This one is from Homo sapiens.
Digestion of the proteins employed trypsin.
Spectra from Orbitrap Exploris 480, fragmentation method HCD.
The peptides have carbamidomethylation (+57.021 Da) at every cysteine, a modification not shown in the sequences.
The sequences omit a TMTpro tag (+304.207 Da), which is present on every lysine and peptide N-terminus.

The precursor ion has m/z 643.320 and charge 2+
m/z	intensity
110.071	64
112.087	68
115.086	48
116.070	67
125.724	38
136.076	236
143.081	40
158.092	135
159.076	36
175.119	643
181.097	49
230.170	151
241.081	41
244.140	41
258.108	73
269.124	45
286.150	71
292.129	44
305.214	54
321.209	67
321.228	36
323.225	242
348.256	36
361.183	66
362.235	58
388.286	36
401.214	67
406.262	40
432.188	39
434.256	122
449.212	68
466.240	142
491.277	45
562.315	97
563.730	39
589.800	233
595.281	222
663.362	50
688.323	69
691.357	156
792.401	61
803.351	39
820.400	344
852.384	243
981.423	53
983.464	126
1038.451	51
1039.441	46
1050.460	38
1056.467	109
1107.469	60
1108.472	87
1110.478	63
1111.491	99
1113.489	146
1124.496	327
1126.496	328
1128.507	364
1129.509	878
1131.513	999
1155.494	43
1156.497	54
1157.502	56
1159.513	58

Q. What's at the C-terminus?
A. R (arginine).

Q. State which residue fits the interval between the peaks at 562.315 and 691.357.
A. A gap of 129.042 fits glutamate (E), residue mass 129.043.

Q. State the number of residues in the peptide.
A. 7 residues long.

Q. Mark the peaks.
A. 175.12 y(1) +R, 466.24 y(3) +YQ, 595.28 y(4) +E, 852.38 y(6) +QE, 434.26 b(1) +E, 562.32 b(2) +Q, 691.36 b(3) +E, 820.40 b(4) +E, 983.46 b(5) +Y, 158.09 y(1)-NH3, 286.15 y(2)-NH3, 449.21 y(3)-NH3, 406.26 a(1), 663.36 a(3), 792.40 a(4), 112.09 R-NH3 immonium, 136.08 Y immonium, 305.21 whole tag

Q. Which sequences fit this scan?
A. {"EQEEYQR": 0.99}

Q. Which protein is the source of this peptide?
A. Myosin-10 (MYH10, P35580), residues 495 to 501 (not unique: other genes encoding it, 4).

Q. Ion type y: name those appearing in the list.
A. y1, y3, y4 and y6.

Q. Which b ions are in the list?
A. b1, b2, b3, b4 and b5.

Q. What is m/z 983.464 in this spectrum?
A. m/z 983.464 is assigned as b(5), that is, the first 5 residues (EQEEY), charge 1+.